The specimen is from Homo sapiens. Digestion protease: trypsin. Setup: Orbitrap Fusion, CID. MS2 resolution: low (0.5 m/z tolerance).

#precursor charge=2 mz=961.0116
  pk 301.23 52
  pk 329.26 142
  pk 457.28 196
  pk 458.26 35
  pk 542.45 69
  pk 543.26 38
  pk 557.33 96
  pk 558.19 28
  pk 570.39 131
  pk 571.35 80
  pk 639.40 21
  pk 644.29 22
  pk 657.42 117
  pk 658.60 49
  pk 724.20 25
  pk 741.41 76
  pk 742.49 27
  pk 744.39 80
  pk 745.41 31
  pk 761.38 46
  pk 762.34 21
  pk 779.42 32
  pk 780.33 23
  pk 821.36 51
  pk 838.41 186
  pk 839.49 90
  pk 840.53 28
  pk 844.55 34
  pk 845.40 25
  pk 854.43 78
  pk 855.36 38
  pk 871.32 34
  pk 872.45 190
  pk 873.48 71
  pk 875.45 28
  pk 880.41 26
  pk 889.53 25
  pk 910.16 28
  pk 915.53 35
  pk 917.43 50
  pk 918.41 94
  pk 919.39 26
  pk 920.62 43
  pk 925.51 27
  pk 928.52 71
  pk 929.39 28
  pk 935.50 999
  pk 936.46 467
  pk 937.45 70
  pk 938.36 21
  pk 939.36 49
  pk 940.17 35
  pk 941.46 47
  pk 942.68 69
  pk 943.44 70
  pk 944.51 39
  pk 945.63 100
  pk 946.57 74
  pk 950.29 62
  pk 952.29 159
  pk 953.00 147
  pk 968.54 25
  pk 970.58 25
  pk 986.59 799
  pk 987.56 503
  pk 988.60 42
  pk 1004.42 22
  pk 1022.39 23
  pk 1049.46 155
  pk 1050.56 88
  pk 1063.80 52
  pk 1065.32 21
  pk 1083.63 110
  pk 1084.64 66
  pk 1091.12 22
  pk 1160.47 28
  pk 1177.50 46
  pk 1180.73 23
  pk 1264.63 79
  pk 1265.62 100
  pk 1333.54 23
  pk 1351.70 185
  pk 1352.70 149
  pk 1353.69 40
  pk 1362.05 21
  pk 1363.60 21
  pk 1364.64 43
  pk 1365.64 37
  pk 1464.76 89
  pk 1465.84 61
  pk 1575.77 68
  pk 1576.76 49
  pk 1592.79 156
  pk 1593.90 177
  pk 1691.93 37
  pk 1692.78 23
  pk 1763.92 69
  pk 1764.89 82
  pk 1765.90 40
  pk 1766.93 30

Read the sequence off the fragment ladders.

Neutral mass 1920.009 Da (precursor m/z 961.0116, 2+).

Stepping through the y ions from the C-terminus, beginning from water plus a proton (19.018):
y? 557.33: +538.31 = an unassigned stretch
y? 644.29: +86.96 = S
y? 741.41: +97.12 = P
y? 838.41: +97.00 = P
y? 935.50: +97.09 = P
y? 1049.46: +113.96 = N
y? 1177.50: +128.04 = Q
y? 1264.63: +87.13 = S
y? 1351.70: +87.07 = S
y? 1464.76: +113.06 = L/I
y? 1592.79: +128.03 = Q
Remainder from the last y ion to MH+: 328.23 = V with the terminal +229.16

b-ion series, N-terminus onward, starting at 1.007 (a proton):
b2 457.28: +456.27 = possibly A + R, or L/I + N, or Q + V, after taking off the terminal +229.16
b3 570.39: +113.11 = L/I
b4 657.42: +87.03 = S
b5 744.39: +86.97 = S
b6 872.45: +128.06 = Q
b7 986.59: +114.14 = N
b8 1083.63: +97.04 = P
b9 1180.73: +97.10 = P

The steps fix (+229.16)-VQLSSQNPPPS<538.31>, where a mass stands for residues that they leave open. I and L are not distinguished.

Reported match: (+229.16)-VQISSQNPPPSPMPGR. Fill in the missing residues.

PMPGR accounts for the 538.31 gap (calc. 538.269).
The whole peptide comes to 1920.009 Da, against 1920.009 measured.

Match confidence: 99%
Peak identities: 301.23 (a1), 329.26 (b1 or y3), 457.28 (b2), 458.26 (b2 M+1), 542.45 (a3), 557.33 (y5), 558.19 (y5 M+1), 570.39 (b3), 639.40 (b4-H2O), 644.29 (y6), 657.42 (b4), 658.60 (b4 M+1), 741.41 (y7), 742.49 (y7 M+1), 744.39 (b5), 745.41 (b5 M+1), 821.36 (y8-NH3), 838.41 (y8), 839.49 (y8 M+1), 844.55 (a6), 854.43 (b6-H2O), 855.36 (b6-H2O M+1), 872.45 (b6), 873.48 (b6 M+1), 917.43 (y9-H2O), 918.41 (y9-NH3), 919.39 (y9-NH3 M+1), 935.50 (y9), 936.46 (y9 M+1), 952.29 (p-H2O++), 953.00 (p-NH3++), 968.54 (b7-H2O), 986.59 (b7), 987.56 (b7 M+1), 1049.46 (y10), 1050.56 (y10 M+1), 1083.63 (b8), 1084.64 (b8 M+1), 1160.47 (y11-NH3), 1177.50 (y11), 1180.73 (b9), 1264.63 (y12), 1351.70 (y13), 1352.70 (y13 M+1), 1464.76 (y14), 1465.84 (y14 M+1), 1592.79 (y15), 1593.90 (y15 M+1)